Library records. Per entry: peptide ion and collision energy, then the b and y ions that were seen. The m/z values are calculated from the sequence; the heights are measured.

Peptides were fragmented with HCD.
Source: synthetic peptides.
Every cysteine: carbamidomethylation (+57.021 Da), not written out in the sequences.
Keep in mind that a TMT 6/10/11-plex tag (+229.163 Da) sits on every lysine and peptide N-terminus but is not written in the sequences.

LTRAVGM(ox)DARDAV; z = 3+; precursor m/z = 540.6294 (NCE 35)
850.372 | 57 <y8>; 646.315 | 143 <y6>; 639.317 | 14 <y12++>; 580.818 | 57 <b9++>; 545.300 | 457 <b8++>; 531.289 | 999 <y5>; 487.786 | 29 <b7++>; 460.251 | 29 <y4>;
444.302 | 43 <b2>; 414.269 | 43 <b6++>; 385.758 | 43 <b5++>; 343.254 | 71 <b1>; 336.224 | 43 <b4++>; 300.705 | 171 <b3++>; 189.123 | 43 <y2>; 118.086 | 71 <y1>

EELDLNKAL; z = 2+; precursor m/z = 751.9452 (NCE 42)
1015.635 | 50 <y7>; 943.493 | 220 <b6>; 902.551 | 100 <y6>; 829.450 | 190 <b5>; 787.524 | 200 <y5>; 716.366 | 999 <b4>; 686.398 | 90 <b8++>; 674.440 | 180 <y4>;
650.879 | 170 <b7++>; 601.339 | 160 <b3>; 560.397 | 150 <y3>; 488.255 | 519 <b2>; 359.213 | 410 <b1>

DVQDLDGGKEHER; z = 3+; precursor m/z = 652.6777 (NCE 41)
1269.675 | 40 <y9>; 1156.591 | 60 <y8>; 1041.564 | 100 <y7>; 972.484 | 40 <b7>; 915.462 | 410 <b6>; 826.936 | 30 <b11++>; 806.418 | 110 <y12++>; 800.435 | 70 <b5>;
758.406 | 210 <b10++>; 756.884 | 60 <y11++>; 693.885 | 90 <b9++>; 692.855 | 30 <y10++>; 687.351 | 779 <b4>; 635.341 | 260 <y9++>; 572.324 | 220 <b3>; 570.263 | 80 <y4>;
521.286 | 999 <y7++>; 492.775 | 40 <y6++>; 444.266 | 230 <b2>; 441.220 | 310 <y3>; 345.197 | 639 <b1>; 304.162 | 80 <y2>; 175.119 | 759 <y1>

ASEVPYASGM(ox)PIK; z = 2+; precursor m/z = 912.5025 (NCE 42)
1091.557 | 20 <b9>; 947.504 | 20 <b7>; 876.466 | 40 <b6>; 713.403 | 30 <b5>; 616.350 | 320 <b4>; 586.413 | 310 <y3>; 517.282 | 999 <b3>; 489.360 | 30 <y2>;
388.239 | 290 <b2>; 376.276 | 500 <y1>; 301.207 | 290 <b1>

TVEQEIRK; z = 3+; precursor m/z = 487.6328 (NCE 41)
929.514 | 70 <b6>; 816.430 | 440 <b5>; 687.387 | 380 <b4>; 565.840 | 190 <y7++>; 559.329 | 669 <b3>; 543.311 | 120 <b7++>; 451.785 | 270 <y5++>; 430.286 | 559 <b2>;
387.755 | 40 <y4++>; 376.276 | 999 <y1>; 331.218 | 360 <b1>; 323.234 | 629 <y3++>; 266.692 | 40 <y2++>

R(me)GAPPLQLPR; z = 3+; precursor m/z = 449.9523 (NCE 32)
963.594 | 80 <b7>; 948.562 | 30 <y9>; 891.541 | 50 <y8>; 835.535 | 130 <b6>; 820.504 | 200 <y7>; 723.451 | 619 <y6>; 626.398 | 380 <y5>; 625.398 | 30 <b4>;
587.369 | 20 <b9++>; 538.843 | 220 <b8++>; 528.346 | 180 <b3>; 513.314 | 749 <y4>; 482.301 | 999 <b7++>; 418.271 | 480 <b6++>; 410.756 | 340 <y7++>; 385.256 | 260 <y3>;
362.229 | 170 <y6++>; 361.729 | 310 <b5++>; 313.703 | 200 <y5++>; 313.203 | 939 <b4++>; 272.172 | 250 <y2>; 264.676 | 370 <b3++>; 229.158 | 180 <b2++>; 200.647 | 40 <b1++>;
175.119 | 180 <y1>

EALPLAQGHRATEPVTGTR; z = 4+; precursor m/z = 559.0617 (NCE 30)
952.567 | 10 <b7>; 931.484 | 20 <y9>; 900.502 | 20 <b15++>; 860.447 | 20 <y8>; 845.953 | 150 <y16++>; 824.508 | 110 <b6>; 802.441 | 280 <b13++>; 797.426 | 210 <y15++>;
759.400 | 30 <y7>; 753.471 | 230 <b5>; 740.884 | 749 <y14++>; 737.920 | 30 <b12++>; 705.366 | 509 <y13++>; 687.396 | 20 <b11++>; 641.337 | 410 <y12++>; 640.387 | 20 <b4>;
630.357 | 260 <y6>; 612.826 | 80 <y11++>; 600.670 | 20 <b15+++>; 567.648 | 170 <b14+++>; 564.304 | 150 <y16+++>; 543.334 | 999 <b3>; 535.297 | 160 <b13+++>; 533.304 | 80 <y5>;
494.259 | 60 <y14+++>; 492.282 | 30 <b12+++>; 470.580 | 20 <y13+++>; 458.600 | 20 <b11+++>; 434.236 | 290 <y4>; 430.250 | 220 <b2>; 359.213 | 20 <b1>; 333.188 | 50 <y3>;
315.682 | 150 <y6++>; 217.622 | 10 <y4++>; 175.119 | 40 <y1>

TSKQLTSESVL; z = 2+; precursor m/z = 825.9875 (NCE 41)
1420.805 | 20 <b9>; 1333.773 | 30 <b8>; 1320.757 | 10 <y10>; 1204.730 | 10 <b7>; 1117.698 | 30 <b6>; 1016.650 | 50 <b5>; 903.566 | 110 <b4>; 775.508 | 70 <b3>;
760.440 | 30 <b10++>; 710.906 | 460 <b9++>; 667.390 | 999 <b8++>; 602.869 | 509 <b7++>; 559.353 | 569 <b6++>; 508.829 | 539 <b5++>; 418.250 | 100 <b2>; 331.218 | 180 <b1>;
231.170 | 80 <y2>; 132.102 | 40 <y1>

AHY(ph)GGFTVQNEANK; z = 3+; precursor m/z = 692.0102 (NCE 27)
932.500 | 30 <y6>; 804.441 | 40 <y5>; 792.856 | 20 <b12++>; 757.337 | 40 <b11++>; 692.816 | 999 <b10++>; 690.398 | 30 <y4>; 635.795 | 60 <b9++>; 571.765 | 20 <b8++>;
561.356 | 60 <y3>; 522.231 | 20 <b7++>; 490.319 | 40 <y2>; 471.707 | 10 <b6++>; 466.754 | 10 <y6++>; 376.276 | 40 <y1>

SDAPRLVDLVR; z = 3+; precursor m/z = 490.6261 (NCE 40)
714.451 | 120 <y6>; 648.380 | 40 <b10++>; 601.367 | 140 <y5>; 598.845 | 130 <b9++>; 577.338 | 20 <y10++>; 542.303 | 999 <b8++>; 519.825 | 500 <y9++>; 503.266 | 340 <b3>;
502.298 | 200 <y4>; 484.306 | 80 <y8++>; 435.256 | 30 <b6++>; 432.229 | 829 <b2>; 387.271 | 609 <y3>; 378.714 | 170 <b5++>; 317.202 | 70 <b1>; 274.187 | 50 <y2>;
175.119 | 759 <y1>